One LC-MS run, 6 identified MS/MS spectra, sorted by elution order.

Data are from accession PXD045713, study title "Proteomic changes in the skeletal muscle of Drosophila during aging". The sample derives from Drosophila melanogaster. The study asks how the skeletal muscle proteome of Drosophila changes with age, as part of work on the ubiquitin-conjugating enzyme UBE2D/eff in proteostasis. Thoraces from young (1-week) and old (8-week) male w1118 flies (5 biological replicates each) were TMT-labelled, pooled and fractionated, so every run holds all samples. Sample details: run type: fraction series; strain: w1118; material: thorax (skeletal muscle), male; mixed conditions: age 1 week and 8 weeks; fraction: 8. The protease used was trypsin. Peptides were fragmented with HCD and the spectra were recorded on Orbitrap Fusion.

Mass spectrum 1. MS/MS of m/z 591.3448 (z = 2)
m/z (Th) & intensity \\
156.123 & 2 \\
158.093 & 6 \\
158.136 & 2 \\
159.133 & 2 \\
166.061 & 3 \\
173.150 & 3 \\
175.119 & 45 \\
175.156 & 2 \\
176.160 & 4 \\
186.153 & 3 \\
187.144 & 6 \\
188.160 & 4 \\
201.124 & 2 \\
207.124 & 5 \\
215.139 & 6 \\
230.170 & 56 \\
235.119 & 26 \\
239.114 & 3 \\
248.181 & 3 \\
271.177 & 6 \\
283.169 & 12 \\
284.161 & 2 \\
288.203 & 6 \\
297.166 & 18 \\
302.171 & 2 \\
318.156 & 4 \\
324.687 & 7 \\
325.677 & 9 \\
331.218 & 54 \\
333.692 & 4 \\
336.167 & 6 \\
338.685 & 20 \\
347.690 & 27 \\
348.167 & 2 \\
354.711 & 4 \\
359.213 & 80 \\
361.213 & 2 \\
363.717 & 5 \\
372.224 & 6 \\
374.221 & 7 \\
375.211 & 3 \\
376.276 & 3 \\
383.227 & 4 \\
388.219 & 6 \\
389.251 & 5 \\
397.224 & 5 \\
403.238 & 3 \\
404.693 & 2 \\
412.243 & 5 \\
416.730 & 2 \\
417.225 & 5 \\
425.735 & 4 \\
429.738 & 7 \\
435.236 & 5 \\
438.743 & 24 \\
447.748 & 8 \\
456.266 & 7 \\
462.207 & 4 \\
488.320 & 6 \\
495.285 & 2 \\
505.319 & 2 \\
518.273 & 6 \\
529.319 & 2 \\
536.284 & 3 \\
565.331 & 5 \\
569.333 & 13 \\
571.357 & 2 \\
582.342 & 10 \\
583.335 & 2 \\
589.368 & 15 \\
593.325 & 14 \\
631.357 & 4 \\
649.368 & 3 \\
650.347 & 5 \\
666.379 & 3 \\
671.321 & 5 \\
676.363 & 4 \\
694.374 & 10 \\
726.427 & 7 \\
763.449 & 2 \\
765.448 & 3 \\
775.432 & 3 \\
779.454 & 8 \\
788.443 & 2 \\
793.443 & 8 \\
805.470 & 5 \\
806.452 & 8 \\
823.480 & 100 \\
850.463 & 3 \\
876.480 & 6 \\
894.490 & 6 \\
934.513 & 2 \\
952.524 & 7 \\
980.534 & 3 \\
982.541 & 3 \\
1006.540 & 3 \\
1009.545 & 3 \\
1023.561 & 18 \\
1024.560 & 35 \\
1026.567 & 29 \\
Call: [+229.1629]-EPHTVTLR - near certain, 99%
Mass error: -1.4 ppm
Fragment matches: 158.093 (y1-NH3); 175.119 (y1); 187.144 (TL-CO internal); 201.124 (TV internal); 207.124 (PH-CO internal); 215.139 (TL internal); 230.170 (intact tag); 235.119 (PH internal); 239.114 (HT internal); 271.177 (y2-NH3); 284.161 (TVT-H2O internal); 288.203 (y2); 302.171 (TVT internal); 318.156 (PHT-H2O internal); 331.218 (a1); 336.167 (PHT internal); 338.685 (b4-H2O²⁺); 347.690 (b4²⁺); 354.711 (y6-H2O²⁺); 359.213 (b1); 363.717 (y6²⁺); 372.224 (y3-NH3); 388.219 (b5-H2O²⁺); 389.251 (y3); 397.224 (b5²⁺); 403.238 (y7-H2O²⁺); 412.243 (y7²⁺); 435.236 (PHTV internal); 438.743 (b6-H2O²⁺); 447.748 (b6²⁺); 456.266 (b2); 488.320 (y4); 495.285 (b7-H2O²⁺); 536.284 (PHTVT internal); 565.331 (a3); 571.357 (y5-H2O); 582.342 (precursor-H2O²⁺); 589.368 (y5); 593.325 (b3); 649.368 (PHTVTL internal); 666.379 (a4); 676.363 (b4-H2O); 694.374 (b4); 726.427 (y6); 765.448 (a5); 775.432 (b5-H2O); 793.443 (b5); 805.470 (y7-H2O); 806.452 (y7-NH3); 823.480 (y7); 876.480 (b6-H2O); 894.490 (b6)

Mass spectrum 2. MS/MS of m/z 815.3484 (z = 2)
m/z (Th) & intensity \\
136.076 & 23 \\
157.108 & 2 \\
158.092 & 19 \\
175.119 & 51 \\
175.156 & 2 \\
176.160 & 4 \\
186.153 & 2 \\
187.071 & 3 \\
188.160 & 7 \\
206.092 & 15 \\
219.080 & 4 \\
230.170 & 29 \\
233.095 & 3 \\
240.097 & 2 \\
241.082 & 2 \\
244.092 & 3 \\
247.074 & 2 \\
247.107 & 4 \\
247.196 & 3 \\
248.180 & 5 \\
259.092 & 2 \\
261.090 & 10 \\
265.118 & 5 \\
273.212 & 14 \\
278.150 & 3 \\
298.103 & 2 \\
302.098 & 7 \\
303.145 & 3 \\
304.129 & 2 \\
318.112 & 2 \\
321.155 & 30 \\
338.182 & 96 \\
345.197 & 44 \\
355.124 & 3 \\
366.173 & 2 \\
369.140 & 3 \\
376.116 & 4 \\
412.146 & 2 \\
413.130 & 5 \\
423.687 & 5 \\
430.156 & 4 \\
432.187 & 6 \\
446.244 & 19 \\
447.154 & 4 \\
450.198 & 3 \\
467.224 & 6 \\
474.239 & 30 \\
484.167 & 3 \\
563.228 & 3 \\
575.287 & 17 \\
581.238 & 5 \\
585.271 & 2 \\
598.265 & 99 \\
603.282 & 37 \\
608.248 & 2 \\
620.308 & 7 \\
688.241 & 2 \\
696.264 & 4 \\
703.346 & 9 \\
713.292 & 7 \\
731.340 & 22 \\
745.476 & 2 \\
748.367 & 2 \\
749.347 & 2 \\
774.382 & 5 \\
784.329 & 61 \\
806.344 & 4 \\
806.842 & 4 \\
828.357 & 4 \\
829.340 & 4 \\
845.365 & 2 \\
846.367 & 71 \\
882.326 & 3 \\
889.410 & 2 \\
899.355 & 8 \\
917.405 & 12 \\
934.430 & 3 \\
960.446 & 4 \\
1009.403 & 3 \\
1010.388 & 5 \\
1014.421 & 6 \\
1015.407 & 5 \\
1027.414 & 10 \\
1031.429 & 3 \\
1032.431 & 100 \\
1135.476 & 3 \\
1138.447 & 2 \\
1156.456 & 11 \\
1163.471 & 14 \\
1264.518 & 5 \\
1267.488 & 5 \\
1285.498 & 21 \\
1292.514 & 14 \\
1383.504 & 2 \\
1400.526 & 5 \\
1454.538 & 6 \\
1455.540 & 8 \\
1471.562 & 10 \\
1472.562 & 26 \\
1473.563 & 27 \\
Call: [+229.1629]-DEEQDADMEYR - near certain, 99%
Mass error: -0.3 ppm
Fragment matches: 136.076 (imm Y); 157.108 (y1-H2O); 158.092 (y1-NH3); 175.119 (y1); 187.071 (DA internal); 219.080 (DM-CO internal); 230.170 (intact tag); 233.095 (ME-CO internal); 241.082 (EE-H2O internal); 244.092 (QD internal); 247.074 (DM internal); 259.092 (EE internal); 261.090 (ME internal); 302.098 (DAD internal); 318.112 (ADM internal); 321.155 (y2-NH3); 338.182 (y2); 345.197 (b1); 376.116 (DME internal); 430.156 (QDAD internal); 446.244 (a2); 447.154 (ADME internal); 450.198 (y3-NH3); 467.224 (y3); 474.239 (b2); 575.287 (a3); 581.238 (y4-NH3); 585.271 (b3-H2O); 598.265 (y4); 603.282 (b3); 696.264 (y5-NH3); 703.346 (a4); 713.292 (y5); 731.340 (b4); 784.329 (y6); 806.344 (precursor-H2O²⁺); 806.842 (precursor-NH3²⁺); 828.357 (b5-H2O); 829.340 (b5-NH3); 846.367 (b5); 882.326 (y7-NH3); 889.410 (a6); 899.355 (y7); 917.405 (b6); 1009.403 (y8-H2O); 1010.388 (y8-NH3); 1014.421 (b7-H2O); 1015.407 (b7-NH3); 1027.414 (y8); 1032.431 (b7); 1135.476 (a8); 1138.447 (y9-H2O); 1156.456 (y9); 1163.471 (b8); 1264.518 (a9); 1267.488 (y10-H2O); 1285.498 (y10); 1292.514 (b9)

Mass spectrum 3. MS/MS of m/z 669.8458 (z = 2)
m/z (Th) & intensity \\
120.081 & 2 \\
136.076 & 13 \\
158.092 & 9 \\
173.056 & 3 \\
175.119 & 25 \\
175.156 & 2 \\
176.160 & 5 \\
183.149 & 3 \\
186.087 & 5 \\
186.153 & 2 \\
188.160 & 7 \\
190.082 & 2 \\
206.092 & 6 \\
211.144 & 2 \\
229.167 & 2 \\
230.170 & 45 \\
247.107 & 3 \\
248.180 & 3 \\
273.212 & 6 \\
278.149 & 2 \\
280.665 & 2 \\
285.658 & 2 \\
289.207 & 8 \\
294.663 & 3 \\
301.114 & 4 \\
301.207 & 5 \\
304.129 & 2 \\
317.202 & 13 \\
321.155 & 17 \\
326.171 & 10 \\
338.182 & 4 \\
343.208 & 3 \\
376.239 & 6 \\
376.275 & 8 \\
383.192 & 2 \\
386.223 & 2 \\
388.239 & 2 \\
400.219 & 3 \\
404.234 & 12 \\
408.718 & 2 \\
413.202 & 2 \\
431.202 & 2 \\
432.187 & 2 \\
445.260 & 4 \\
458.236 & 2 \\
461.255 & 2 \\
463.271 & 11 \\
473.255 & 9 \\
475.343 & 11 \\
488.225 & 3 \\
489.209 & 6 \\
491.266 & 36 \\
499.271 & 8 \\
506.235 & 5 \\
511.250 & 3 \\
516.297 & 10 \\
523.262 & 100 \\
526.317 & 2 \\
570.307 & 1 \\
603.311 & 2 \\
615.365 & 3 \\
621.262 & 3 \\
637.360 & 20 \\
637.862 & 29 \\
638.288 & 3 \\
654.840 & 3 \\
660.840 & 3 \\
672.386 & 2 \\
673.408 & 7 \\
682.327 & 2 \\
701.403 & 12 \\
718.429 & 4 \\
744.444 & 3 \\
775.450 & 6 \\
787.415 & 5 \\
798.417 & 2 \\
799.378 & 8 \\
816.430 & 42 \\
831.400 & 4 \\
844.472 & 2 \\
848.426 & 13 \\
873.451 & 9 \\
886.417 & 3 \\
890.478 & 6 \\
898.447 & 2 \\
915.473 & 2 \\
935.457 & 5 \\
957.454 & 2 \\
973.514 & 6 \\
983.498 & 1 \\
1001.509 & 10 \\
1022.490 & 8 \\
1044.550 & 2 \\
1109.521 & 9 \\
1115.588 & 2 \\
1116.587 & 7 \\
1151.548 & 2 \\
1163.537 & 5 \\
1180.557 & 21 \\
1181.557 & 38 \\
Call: [+229.1629]-SSSPLDGQYR - near certain, 99%
Mass error: -0.6 ppm
Fragment matches: 136.076 (imm Y); 158.092 (y1-NH3); 173.056 (DG internal); 175.119 (y1); 183.149 (PL-CO internal); 186.087 (GQ internal); 211.144 (PL internal); 230.170 (intact tag); 289.207 (a1); 301.114 (DGQ internal); 317.202 (b1); 321.155 (y2-NH3); 326.171 (PLD internal); 338.182 (y2); 376.239 (a2); 383.192 (PLDG internal); 386.223 (b2-H2O); 404.234 (b2); 413.202 (SPLD internal); 463.271 (a3); 473.255 (b3-H2O); 491.266 (b3); 506.235 (y4-NH3); 511.250 (PLDGQ internal); 523.262 (y4); 570.307 (b4-H2O); 621.262 (y5-NH3); 638.288 (y5); 660.840 (precursor-H2O²⁺); 673.408 (a5); 701.403 (b5); 798.417 (b6-H2O); 816.430 (b6); 831.400 (y7-NH3); 848.426 (y7); 873.451 (b7); 935.457 (y8); 973.514 (a8); 983.498 (b8-H2O); 1001.509 (b8); 1022.490 (y9)

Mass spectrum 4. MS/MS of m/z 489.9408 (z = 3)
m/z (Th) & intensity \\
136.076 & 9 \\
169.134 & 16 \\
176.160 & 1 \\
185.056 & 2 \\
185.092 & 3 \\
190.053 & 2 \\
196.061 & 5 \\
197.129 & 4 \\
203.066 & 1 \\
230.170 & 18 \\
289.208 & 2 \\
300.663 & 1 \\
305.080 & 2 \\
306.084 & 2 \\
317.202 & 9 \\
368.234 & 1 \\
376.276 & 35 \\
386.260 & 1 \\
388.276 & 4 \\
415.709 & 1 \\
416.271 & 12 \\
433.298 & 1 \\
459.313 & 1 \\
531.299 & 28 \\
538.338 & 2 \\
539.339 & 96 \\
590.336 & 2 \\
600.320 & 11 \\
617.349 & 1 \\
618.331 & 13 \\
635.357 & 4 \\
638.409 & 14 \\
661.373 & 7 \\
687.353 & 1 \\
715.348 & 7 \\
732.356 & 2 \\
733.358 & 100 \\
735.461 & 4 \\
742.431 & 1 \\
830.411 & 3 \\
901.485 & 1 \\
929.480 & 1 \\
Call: [+229.1629]-SVDSDPVYK[+229.1629] - near certain, 99%
Mass error: -1.1 ppm
Fragment matches: 136.076 (imm Y); 169.134 (PV-CO internal); 185.056 (DS-H2O internal); 197.129 (PV internal); 203.066 (DS internal); 230.170 (intact tag); 289.208 (a1); 317.202 (b1); 368.234 (y4²⁺); 376.276 (y1); 388.276 (a2); 416.271 (b2); 531.299 (b3); 539.339 (y2); 590.336 (a4); 600.320 (b4-H2O); 618.331 (b4); 638.409 (y3); 715.348 (b5-H2O); 733.358 (b5); 735.461 (y4); 830.411 (b6); 901.485 (a7); 929.480 (b7)

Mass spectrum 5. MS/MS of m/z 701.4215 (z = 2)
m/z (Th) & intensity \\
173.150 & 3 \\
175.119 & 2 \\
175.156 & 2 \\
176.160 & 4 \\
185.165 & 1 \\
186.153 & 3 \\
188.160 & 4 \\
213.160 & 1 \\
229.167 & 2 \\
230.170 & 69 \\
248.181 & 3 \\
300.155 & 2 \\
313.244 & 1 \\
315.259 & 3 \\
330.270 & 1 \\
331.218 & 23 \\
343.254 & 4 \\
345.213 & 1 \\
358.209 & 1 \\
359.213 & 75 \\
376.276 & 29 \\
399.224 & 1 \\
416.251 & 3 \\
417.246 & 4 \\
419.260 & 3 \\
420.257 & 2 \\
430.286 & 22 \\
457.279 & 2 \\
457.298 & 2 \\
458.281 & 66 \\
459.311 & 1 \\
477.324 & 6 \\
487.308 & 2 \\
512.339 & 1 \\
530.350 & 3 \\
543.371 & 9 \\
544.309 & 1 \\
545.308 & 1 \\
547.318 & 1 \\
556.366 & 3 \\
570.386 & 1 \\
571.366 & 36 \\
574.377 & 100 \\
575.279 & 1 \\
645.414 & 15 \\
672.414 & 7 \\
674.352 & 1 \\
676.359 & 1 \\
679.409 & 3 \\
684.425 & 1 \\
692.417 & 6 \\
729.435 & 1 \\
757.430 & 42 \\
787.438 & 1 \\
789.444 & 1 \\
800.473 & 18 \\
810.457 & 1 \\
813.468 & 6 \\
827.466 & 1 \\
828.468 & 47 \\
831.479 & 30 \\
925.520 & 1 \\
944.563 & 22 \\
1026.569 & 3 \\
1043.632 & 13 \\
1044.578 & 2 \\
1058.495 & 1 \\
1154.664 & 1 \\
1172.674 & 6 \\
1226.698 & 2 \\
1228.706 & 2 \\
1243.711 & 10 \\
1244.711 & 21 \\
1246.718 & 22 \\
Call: [+229.1629]-EVIEGAPTK[+229.1629] - near certain, 99%
Mass error: +0.3 ppm
Fragment matches: 185.165 (VI-CO internal); 213.160 (VI internal); 230.170 (intact tag); 300.155 (IEG internal); 331.218 (a1); 359.213 (b1); 376.276 (y1); 399.224 (VIEG internal); 430.286 (a2); 458.281 (b2); 459.311 (y2-H2O); 477.324 (y2); 543.371 (a3); 556.366 (y3-H2O); 571.366 (b3); 574.377 (y3); 645.414 (y4); 684.425 (y5-H2O); 692.417 (precursor-H2O²⁺); 729.435 (a5); 757.430 (b5); 800.473 (a6); 810.457 (b6-H2O); 813.468 (y6-H2O); 828.468 (b6); 831.479 (y6); 925.520 (b7); 944.563 (y7); 1026.569 (b8); 1043.632 (y8)

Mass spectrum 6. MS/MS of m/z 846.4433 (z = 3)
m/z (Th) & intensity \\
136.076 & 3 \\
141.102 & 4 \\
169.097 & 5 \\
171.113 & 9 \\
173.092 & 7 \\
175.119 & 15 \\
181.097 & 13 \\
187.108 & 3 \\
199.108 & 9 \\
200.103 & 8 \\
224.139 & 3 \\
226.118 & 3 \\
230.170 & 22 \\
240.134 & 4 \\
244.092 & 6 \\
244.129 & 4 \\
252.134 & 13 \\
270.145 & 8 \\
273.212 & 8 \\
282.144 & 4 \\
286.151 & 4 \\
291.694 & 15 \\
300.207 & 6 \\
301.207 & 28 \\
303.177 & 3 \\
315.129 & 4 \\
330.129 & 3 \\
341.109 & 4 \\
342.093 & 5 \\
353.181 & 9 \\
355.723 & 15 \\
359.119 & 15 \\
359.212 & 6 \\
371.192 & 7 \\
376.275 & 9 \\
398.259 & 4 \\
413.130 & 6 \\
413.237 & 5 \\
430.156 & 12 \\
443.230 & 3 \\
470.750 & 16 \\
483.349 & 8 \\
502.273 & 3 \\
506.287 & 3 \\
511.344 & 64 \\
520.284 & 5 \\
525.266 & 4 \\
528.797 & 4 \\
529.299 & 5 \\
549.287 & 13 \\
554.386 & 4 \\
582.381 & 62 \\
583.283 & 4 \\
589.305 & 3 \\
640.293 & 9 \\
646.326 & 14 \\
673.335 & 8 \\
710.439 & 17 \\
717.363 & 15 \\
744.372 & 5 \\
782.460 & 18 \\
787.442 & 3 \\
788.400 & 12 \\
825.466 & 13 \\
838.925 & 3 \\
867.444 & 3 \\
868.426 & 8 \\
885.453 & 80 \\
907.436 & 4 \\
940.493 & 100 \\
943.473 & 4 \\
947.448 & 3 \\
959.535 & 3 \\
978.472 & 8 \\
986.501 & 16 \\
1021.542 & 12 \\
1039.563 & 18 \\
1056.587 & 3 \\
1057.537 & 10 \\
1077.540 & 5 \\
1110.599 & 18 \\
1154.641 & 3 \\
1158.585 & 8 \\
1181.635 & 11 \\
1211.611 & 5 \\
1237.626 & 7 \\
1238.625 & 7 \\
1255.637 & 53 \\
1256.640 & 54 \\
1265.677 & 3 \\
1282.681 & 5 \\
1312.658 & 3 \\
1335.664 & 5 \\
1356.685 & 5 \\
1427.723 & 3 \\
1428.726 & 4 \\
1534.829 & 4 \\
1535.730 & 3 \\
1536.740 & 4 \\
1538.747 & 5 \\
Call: [+229.1629]-APLAQDDVAATPTATPAAGSAQQR - near certain, 99%
Mass error: -0.1 ppm
Fragment matches: 141.102 (PA-CO internal); 169.097 (PA internal); 171.113 (VA internal); 173.092 (AT internal); 175.119 (y1); 181.097 (TP-H2O internal); 199.108 (TP internal); 200.103 (AQ internal); 226.118 (AAT-H2O internal); 230.170 (intact tag); 240.134 (PAA internal); 244.092 (QD internal); 244.129 (AAT internal); 252.134 (ATP-H2O internal); 270.145 (ATP internal); 273.212 (a1); 286.151 (y2-NH3); 301.207 (b1); 303.177 (y2); 315.129 (AQD internal); 330.129 (DDV internal); 359.119 (QDD internal); 371.192 (ATPT internal); 398.259 (b2); 430.156 (AQDD internal); 443.230 (y9²⁺); 483.349 (a3); 502.273 (y4); 511.344 (b3); 525.266 (PLAQD internal); 554.386 (a4); 582.381 (b4); 589.305 (y5); 640.293 (PLAQDD internal); 646.326 (y6); 710.439 (b5); 717.363 (y7); 788.400 (y8); 825.466 (b6); 867.444 (y9-H2O); 868.426 (y9-NH3); 885.453 (y9); 940.493 (b7); 978.472 (y20²⁺); 986.501 (y10); 1021.542 (b8-H2O); 1039.563 (b8); 1057.537 (y11); 1110.599 (b9); 1158.585 (y12); 1181.635 (b10); 1237.626 (y13-H2O); 1238.625 (y13-H2O isotope); 1255.637 (y13); 1256.640 (y13 isotope); 1282.681 (b11); 1356.685 (y14); 1427.723 (y15); 1428.726 (y15 isotope)
Likely co-fragmented peptide: [+229.1629]-EAQDAYAVLSQNR (2+), giving 673.335 (b4); 744.372 (b5); 787.442 (y7); 907.436 (b6); 1077.540 (b8); 1335.664 (y12)